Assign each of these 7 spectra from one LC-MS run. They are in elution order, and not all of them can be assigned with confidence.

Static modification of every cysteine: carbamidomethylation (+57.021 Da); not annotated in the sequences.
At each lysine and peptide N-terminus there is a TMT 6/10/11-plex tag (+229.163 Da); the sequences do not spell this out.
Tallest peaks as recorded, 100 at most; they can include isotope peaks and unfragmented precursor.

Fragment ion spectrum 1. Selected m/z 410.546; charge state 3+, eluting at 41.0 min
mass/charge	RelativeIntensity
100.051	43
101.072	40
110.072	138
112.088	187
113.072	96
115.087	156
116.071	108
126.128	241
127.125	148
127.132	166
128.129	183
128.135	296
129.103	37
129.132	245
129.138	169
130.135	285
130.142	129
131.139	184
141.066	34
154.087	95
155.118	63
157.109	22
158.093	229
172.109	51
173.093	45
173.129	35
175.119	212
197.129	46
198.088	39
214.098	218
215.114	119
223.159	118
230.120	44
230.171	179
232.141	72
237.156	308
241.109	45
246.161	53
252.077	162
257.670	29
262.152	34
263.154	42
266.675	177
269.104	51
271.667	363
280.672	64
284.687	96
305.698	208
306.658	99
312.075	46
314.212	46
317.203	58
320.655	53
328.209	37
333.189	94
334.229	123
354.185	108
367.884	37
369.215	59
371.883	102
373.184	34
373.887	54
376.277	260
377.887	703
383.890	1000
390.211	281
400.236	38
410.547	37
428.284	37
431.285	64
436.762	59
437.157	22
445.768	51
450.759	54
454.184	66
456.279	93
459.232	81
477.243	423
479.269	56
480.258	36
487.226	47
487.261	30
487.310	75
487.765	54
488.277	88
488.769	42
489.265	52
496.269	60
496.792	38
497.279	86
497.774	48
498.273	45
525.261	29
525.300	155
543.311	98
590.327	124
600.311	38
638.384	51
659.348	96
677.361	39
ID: SRS[Phospho]LSGTGR
How sure: 99%
Runners-up: none
PTMs: phosphorylation on S3
Share of listed intensity explained: 52%
Backbone bonds with an ion: 8 of 8
Neutral mass: 1228.616 Da
Fragment assignments: imm. R-NH3 = 112.09; tag reporter = 126.13; tag reporter = 127.13; tag reporter = 127.13; tag reporter = 128.13; tag reporter = 128.14; tag reporter = 129.13; tag reporter = 129.14; tag reporter = 130.14; tag reporter = 130.14; tag reporter = 131.14; y1-H2O = 157.11; y1-NH3 = 158.09; y1 = 175.12; y2-NH3 = 215.11; y5-H2O++ = 230.12; whole tag = 230.17; y2 = 232.14; b2++ = 237.16; b3-H3PO4++ = 271.67; b1 = 317.20; b3++ = 320.66; b4-H3PO4++ = 328.21; y3 = 333.19; y4-NH3 = 373.18; precursor-H3PO4+++ = 377.89; y4 = 390.21; b6-H3PO4++ = 400.24; precursor+++ = 410.55; b7-H3PO4++ = 450.76; b2-NH3 = 456.28; y5-H2O = 459.23; y5 = 477.24; b8-H3PO4++ = 479.27; y6 = 590.33; y7-H3PO4 = 659.35

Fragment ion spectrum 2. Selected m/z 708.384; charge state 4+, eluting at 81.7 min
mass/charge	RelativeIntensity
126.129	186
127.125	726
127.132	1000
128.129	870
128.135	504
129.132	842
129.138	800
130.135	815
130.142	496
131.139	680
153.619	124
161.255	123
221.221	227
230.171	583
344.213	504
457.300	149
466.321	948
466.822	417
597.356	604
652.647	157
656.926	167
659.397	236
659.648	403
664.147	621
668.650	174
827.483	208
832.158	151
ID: NLGT[Phospho]PTSSTPRPSIT[Phospho]PTKK
How sure: 15%
Runners-up: NLGT[Phospho]PTSST[Phospho]PRPSITPTKK (15%); NLGT[Phospho]PTSSTPRPS[Phospho]ITPTKK (5%); NLGT[Phospho]PTS[Phospho]STPRPSITPTKK (5%)
Neutral mass: 2829.507 Da
Fragment assignments, taking the likeliest candidate: tag reporter = 126.13; tag reporter = 127.13; tag reporter = 127.13; tag reporter = 128.13; tag reporter = 128.14; tag reporter = 129.13; tag reporter = 129.14; tag reporter = 130.14; tag reporter = 130.14; tag reporter = 131.14; whole tag = 230.17; b1 = 344.21; b2 = 457.30; y4++ = 466.32; y4++ M+1 = 466.82; b4-H3PO4 = 597.36

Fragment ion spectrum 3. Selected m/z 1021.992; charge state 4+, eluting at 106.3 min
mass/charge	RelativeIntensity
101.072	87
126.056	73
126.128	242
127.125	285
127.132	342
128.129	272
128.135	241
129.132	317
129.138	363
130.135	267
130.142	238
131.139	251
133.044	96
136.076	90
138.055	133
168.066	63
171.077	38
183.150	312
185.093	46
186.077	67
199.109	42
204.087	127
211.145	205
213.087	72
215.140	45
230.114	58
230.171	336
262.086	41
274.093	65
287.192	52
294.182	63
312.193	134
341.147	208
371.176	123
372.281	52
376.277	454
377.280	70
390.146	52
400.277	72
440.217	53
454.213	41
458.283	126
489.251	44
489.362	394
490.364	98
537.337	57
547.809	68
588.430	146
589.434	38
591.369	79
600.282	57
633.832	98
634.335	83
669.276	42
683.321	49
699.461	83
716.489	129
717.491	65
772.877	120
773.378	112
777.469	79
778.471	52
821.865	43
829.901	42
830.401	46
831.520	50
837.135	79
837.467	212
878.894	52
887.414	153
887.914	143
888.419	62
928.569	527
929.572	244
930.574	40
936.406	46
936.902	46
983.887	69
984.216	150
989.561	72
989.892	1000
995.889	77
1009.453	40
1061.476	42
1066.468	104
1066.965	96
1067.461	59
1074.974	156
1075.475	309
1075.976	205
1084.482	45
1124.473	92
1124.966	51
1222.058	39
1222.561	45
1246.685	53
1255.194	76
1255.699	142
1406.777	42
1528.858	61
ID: GIHNFRAS[Phospho]GDYDNDCTNPITPLCTQPDQVIK
How sure: 99%
Runners-up: none
PTMs: phosphorylation on S8
Share of listed intensity explained: 65%
Backbone bonds with an ion: 12 of 30
Neutral mass: 4083.939 Da
Fragment assignments: imm. Q = 101.07; tag reporter = 126.13; tag reporter = 127.13; tag reporter = 127.13; tag reporter = 128.13; tag reporter = 128.14; tag reporter = 129.13; tag reporter = 129.14; tag reporter = 130.14; tag reporter = 130.14; tag reporter = 131.14; imm. C(cam) = 133.04; imm. Y = 136.08; whole tag = 230.17; b1 = 287.19; internal-PIT-H2O = 294.18; internal-PIT = 312.19; internal-QPD = 341.15; internal-PLC = 371.18; a2 = 372.28; y1 = 376.28; y1 M+1 = 377.28; internal-CTQ = 390.15; b2 = 400.28; internal-PDQV = 440.22; y2 = 489.36; y2 M+1 = 490.36; b3 = 537.34; b8-H3PO4++ = 547.81; y3 = 588.43; y3 M+1 = 589.43; internal-PLCTQ = 600.28; b10-H3PO4++ = 633.83; b10-H3PO4++ M+1 = 634.34; y4-NH3 = 699.46; y4 = 716.49; y4 M+1 = 717.49; b12-H3PO4++ = 772.88; b12-H3PO4++ M+1 = 773.38; b12++ = 821.87; b13-H3PO4++ = 829.90; b13-H3PO4++ M+1 = 830.40; y5 = 831.52; b13++ = 878.89; b14-H3PO4++ = 887.41; y28++++ = 887.91; y6 = 928.57; y6 M+1 = 929.57; y6 M+2 = 930.57; b14++ = 936.41; b14++ M+1 = 936.90; b17-H3PO4++ = 1074.97; b17-H3PO4++ M+1 = 1075.48; b17-H3PO4++ M+2 = 1075.98

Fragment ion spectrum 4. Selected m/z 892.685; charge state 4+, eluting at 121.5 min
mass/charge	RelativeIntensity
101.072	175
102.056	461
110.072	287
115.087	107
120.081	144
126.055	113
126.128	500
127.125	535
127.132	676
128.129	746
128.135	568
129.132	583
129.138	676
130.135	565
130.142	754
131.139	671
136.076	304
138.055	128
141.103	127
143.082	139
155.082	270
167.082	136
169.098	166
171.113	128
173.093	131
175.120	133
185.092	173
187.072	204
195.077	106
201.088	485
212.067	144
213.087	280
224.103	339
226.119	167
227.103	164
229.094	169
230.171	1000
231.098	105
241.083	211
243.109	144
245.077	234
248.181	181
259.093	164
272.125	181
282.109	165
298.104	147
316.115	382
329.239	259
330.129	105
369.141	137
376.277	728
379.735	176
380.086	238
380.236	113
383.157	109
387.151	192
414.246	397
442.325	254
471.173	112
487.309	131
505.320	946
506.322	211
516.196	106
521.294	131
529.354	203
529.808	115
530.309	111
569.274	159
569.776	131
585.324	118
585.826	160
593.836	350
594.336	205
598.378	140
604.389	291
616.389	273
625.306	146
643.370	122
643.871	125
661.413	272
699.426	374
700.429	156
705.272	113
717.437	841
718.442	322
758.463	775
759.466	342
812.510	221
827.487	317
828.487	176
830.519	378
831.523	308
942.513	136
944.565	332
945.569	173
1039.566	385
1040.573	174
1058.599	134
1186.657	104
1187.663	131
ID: VLSSTINNQVAEADEAAEEETPDS[Phospho]PGVEK
How sure: 99%
Runners-up: none
PTMs: phosphorylation on S24
Share of listed intensity explained: 82%
Backbone bonds with an ion: 15 of 28
Neutral mass: 3566.711 Da
Fragment assignments: imm. Q = 101.07; imm. E = 102.06; internal-AA-CO = 115.09; tag reporter = 126.13; tag reporter = 127.13; tag reporter = 127.13; tag reporter = 128.13; tag reporter = 128.14; tag reporter = 129.13; tag reporter = 129.14; tag reporter = 130.14; tag reporter = 130.14; tag reporter = 131.14; internal-AA = 143.08; internal-PG = 155.08; internal-VA = 171.11; internal-AE-CO = 173.09; internal-PD-CO = 185.09; internal-AD = 187.07; internal-AE = 201.09; internal-PD = 213.09; internal-NN = 229.09; whole tag = 230.17; internal-ET = 231.10; internal-EE-H2O = 241.08; internal-NQ = 243.11; internal-DE = 245.08; internal-EE = 259.09; internal-AEA = 272.13; internal-EAD-H2O = 298.10; internal-EAD = 316.12; b1 = 329.24; internal-AEE = 330.13; y1 = 376.28; y5++ = 379.74; internal-PDS[Phospho] = 380.09; y5++ M+1 = 380.24; internal-AEAD = 387.15; y6-H3PO4++ = 414.25; b2 = 442.33; y2-H2O = 487.31; y2 = 505.32; y2 M+1 = 506.32; b3 = 529.35; y8++ = 569.27; y8++ M+1 = 569.78; b4-H2O = 598.38; y3 = 604.39; b4 = 616.39; y4 = 661.41; b5-H2O = 699.43; b5-H2O M+1 = 700.43; b5 = 717.44; b5 M+1 = 718.44; y5 = 758.46; y5 M+1 = 759.47; b6-H2O = 812.51; y6-H3PO4 = 827.49; y6-H3PO4 M+1 = 828.49; b6 = 830.52; b6 M+1 = 831.52; y7-H3PO4 = 942.51; b7 = 944.57; b7 M+1 = 945.57; y8-H3PO4 = 1039.57; y8-H3PO4 M+1 = 1040.57; b8 = 1058.60; b9 = 1186.66; b9 M+1 = 1187.66

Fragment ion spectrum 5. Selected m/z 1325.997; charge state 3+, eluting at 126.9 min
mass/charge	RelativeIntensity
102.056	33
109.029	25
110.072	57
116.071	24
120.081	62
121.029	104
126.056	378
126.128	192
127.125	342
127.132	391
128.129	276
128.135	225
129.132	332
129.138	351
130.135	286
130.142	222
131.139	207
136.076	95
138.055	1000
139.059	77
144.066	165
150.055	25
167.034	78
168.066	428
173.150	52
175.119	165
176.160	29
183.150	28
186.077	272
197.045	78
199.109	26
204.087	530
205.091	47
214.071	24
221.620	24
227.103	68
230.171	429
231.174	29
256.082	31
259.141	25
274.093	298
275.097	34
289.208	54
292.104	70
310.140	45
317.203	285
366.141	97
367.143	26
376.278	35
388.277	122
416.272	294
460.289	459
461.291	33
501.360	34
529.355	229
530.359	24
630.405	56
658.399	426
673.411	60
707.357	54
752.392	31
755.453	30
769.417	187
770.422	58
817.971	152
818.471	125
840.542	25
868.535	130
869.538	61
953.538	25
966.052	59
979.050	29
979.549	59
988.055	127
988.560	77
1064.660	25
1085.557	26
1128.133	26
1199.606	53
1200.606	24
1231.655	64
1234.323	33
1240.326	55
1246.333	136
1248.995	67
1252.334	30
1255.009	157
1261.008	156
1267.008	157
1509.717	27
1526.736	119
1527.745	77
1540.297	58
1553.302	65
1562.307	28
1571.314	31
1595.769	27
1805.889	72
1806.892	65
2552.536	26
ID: SVIEPLPVTPTRDVATS[Phospho]PIS[Phospho]PTENNTTPPDALTR
How sure: 95%
Runners-up: none
PTMs: phosphorylation on S17 and phosphorylation on S20
Share of listed intensity explained: 55%
Backbone bonds with an ion: 14 of 33
Neutral mass: 3974.969 Da
Fragment assignments: imm. E = 102.06; tag reporter = 126.13; tag reporter = 127.13; tag reporter = 127.13; tag reporter = 128.13; tag reporter = 128.14; tag reporter = 129.13; tag reporter = 129.14; tag reporter = 130.14; tag reporter = 130.14; tag reporter = 131.14; y1 = 175.12; whole tag = 230.17; whole tag M+1 = 231.17; y2-NH3 = 259.14; a1 = 289.21; internal-PPD = 310.14; b1 = 317.20; a2 = 388.28; b2 = 416.27; y4 = 460.29; y4 M+1 = 461.29; a3 = 501.36; b3 = 529.36; b3 M+1 = 530.36; a4 = 630.41; b4 = 658.40; y7-NH3 = 752.39; b5 = 755.45; y7 = 769.42; y7 M+1 = 770.42; b13++ = 817.97; b13++ M+1 = 818.47; a6 = 840.54; b6 = 868.54; b6 M+1 = 869.54; b17-H3PO4++ = 988.06; b17-H3PO4++ M+1 = 988.56; b8 = 1064.66; y10 = 1085.56; y11 = 1199.61; y11 M+1 = 1200.61; y14-NH3 = 1509.72; y14 = 1526.74; y14 M+1 = 1527.75; y15-H3PO4 = 1595.77

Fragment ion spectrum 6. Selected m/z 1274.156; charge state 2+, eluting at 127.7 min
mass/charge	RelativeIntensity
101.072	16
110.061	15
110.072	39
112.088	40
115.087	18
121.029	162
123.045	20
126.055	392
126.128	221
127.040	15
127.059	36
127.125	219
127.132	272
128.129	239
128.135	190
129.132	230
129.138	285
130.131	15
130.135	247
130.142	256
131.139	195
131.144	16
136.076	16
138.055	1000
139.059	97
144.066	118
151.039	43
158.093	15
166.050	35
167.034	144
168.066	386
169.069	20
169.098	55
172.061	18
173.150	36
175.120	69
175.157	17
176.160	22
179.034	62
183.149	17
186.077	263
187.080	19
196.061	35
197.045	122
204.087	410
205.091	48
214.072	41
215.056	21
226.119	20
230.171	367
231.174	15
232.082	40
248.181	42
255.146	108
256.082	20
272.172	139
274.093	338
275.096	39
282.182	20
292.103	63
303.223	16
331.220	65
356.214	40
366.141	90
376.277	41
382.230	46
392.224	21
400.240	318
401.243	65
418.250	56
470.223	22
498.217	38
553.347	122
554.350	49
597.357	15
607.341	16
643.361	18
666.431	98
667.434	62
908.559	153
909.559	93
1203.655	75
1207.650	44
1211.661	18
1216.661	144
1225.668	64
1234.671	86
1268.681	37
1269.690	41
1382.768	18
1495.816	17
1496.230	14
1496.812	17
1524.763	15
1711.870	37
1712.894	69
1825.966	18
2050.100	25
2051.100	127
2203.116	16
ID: TS[Phospho]PQLSENLGTSDLELPAIPR
How sure: 65%
Runners-up: TSPQLS[Phospho]ENLGTSDLELPAIPR (30%)
Neutral mass: 2546.297 Da
Fragment assignments, taking the likeliest candidate: imm. Q = 101.07; imm. R-NH3 = 112.09; tag reporter = 126.13; tag reporter = 127.13; tag reporter = 127.13; tag reporter = 128.13; tag reporter = 128.14; tag reporter = 129.13; tag reporter = 129.14; tag reporter = 130.13; tag reporter = 130.14; tag reporter = 130.14; tag reporter = 131.14; tag reporter = 131.14; y1-NH3 = 158.09; y1 = 175.12; whole tag = 230.17; whole tag M+1 = 231.17; y2-NH3 = 255.15; y2 = 272.17; a1 = 303.22; b1 = 331.22; b2-H3PO4 = 400.24; b2-H3PO4 M+1 = 401.24; a2 = 470.22; b2 = 498.22; y5 = 553.35; y5 M+1 = 554.35; y6 = 666.43; y6 M+1 = 667.43; y8 = 908.56; y8 M+1 = 909.56; y11 = 1211.66; y12 = 1268.68; y12 M+1 = 1269.69; y14 = 1495.82; y14 M+1 = 1496.81; y19 = 2050.10

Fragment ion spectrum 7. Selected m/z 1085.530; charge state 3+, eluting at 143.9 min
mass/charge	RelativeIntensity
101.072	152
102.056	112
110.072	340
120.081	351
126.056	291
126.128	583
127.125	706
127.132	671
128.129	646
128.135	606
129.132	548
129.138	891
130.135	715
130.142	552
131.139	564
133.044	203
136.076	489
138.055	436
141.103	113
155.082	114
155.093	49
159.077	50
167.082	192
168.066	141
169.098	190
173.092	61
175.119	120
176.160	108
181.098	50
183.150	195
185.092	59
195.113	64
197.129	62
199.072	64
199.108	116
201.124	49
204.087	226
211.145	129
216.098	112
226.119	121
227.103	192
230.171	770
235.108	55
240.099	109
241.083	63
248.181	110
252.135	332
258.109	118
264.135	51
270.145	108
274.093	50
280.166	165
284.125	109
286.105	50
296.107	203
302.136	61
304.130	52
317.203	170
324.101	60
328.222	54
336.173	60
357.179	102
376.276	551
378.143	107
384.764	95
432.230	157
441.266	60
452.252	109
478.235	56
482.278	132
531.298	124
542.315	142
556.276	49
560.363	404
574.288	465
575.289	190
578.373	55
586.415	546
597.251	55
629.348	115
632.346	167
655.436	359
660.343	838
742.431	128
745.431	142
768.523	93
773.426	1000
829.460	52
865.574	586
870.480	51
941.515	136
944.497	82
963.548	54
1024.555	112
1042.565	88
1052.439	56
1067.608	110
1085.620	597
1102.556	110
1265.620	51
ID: SDVEIPATVTAFSFEDDS[Phospho]APLS[Phospho]PLK
How sure: 65%
Runners-up: SDVEIPATVTAFS[Phospho]FEDDSAPLS[Phospho]PLK (15%); SDVEIPATVT[Phospho]AFSFEDDSAPLS[Phospho]PLK (15%)
Neutral mass: 3253.568 Da
Fragment assignments, taking the likeliest candidate: imm. E = 102.06; imm. F = 120.08; tag reporter = 126.13; tag reporter = 127.13; tag reporter = 127.13; tag reporter = 128.13; tag reporter = 128.14; tag reporter = 129.13; tag reporter = 129.14; tag reporter = 130.14; tag reporter = 130.14; tag reporter = 131.14; whole tag = 230.17; internal-PAT-H2O = 252.14; internal-PAT = 270.15; b1 = 317.20; y4-H3PO4++ = 328.22; y1 = 376.28; internal-PLS[Phospho] = 378.14; y5-H3PO4++ = 384.76; b2 = 432.23; y6++ = 482.28; b3 = 531.30; y3 = 586.42; a4 = 632.35; y4-H3PO4 = 655.44; b4 = 660.34; a5 = 745.43; y5-H3PO4 = 768.52; b5 = 773.43; y6-H3PO4 = 865.57; b6 = 870.48; b7 = 941.52; y6 = 963.55; b8-H2O = 1024.56; b8 = 1042.57

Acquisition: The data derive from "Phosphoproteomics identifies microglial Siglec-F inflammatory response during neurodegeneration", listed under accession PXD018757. The sample under study is from Mus musculus. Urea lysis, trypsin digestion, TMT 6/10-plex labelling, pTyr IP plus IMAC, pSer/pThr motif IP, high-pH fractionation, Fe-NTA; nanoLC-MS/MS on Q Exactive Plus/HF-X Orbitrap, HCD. Sample conditions: method: TMT labelled, phosphopeptide enrichment, LC-MS/MS. The proteins had been digested by trypsin. The data were collected using HCD fragmentation.